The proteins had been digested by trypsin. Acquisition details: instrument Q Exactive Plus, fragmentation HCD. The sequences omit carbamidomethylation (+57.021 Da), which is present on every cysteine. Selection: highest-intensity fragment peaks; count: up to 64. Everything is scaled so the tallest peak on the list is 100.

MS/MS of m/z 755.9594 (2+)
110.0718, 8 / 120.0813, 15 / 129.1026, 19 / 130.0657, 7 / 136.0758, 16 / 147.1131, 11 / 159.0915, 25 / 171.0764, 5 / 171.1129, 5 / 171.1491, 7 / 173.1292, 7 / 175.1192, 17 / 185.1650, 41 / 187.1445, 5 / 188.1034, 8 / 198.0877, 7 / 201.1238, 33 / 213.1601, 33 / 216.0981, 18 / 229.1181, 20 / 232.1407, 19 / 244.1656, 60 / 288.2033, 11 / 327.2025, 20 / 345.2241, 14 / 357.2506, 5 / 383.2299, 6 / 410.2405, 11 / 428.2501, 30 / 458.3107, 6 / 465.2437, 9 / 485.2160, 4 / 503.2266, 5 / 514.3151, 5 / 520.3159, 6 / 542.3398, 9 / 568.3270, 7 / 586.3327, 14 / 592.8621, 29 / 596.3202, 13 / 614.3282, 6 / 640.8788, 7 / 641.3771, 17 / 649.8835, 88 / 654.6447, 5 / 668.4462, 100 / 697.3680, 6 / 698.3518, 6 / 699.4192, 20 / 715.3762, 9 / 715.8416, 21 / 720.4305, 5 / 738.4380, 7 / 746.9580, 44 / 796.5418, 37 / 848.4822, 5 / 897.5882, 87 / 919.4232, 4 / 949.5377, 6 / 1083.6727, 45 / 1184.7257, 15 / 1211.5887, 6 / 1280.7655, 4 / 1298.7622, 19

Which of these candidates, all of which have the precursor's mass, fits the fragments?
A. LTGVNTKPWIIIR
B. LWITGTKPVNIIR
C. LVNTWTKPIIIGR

C
Matching b and y ions: 3 for A, 3 for B and 19 for C.

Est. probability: 0.99
What each peak is: 159.0915 (imm(W)) | 171.1129 (internal IG) | 175.1192 (y(1)) | 185.1650 (a(2)) | 188.1034 (internal NT-CO) | 198.0877 (internal NT-H2O) | 213.1601 (b(2)) | 216.0981 (internal NT) | 232.1407 (y(2)) | 327.2025 (b(3)) | 345.2241 (y(3)) | 410.2405 (b(4)-H2O) | 428.2501 (b(4)) | 458.3107 (y(4)) | 503.2266 (internal NTWT) | 542.3398 (y(9)^2) | 586.3327 (a(5)) | 592.8621 (y(10)^2) | 596.3202 (b(5)-H2O) | 614.3282 (b(5)) | 640.8788 (y(11)-H2O^2) | 641.3771 (y(11)-NH3^2) | 649.8835 (y(11)^2) | 668.4462 (y(6)) | 697.3680 (b(6)-H2O) | 698.3518 (b(6)-NH3) | 699.4192 (y(12)^2) | 715.3762 (b(6)) | 746.9580 (parent-H2O^2) | 796.5418 (y(7)) | 897.5882 (y(8)) | 1083.6727 (y(9)) | 1184.7257 (y(10)) | 1298.7622 (y(11))
Likely also present: DIADM[+15.9949]TQSIYIPK, charge 2, m/z 755.88; its peaks: 147.1131 (y(1)) | 229.1181 (b(2)) | 244.1656 (y(2)) | 357.2506 (y(3)) | 520.3159 (y(4)) | 720.4305 (y(6)) | 949.5377 (y(8))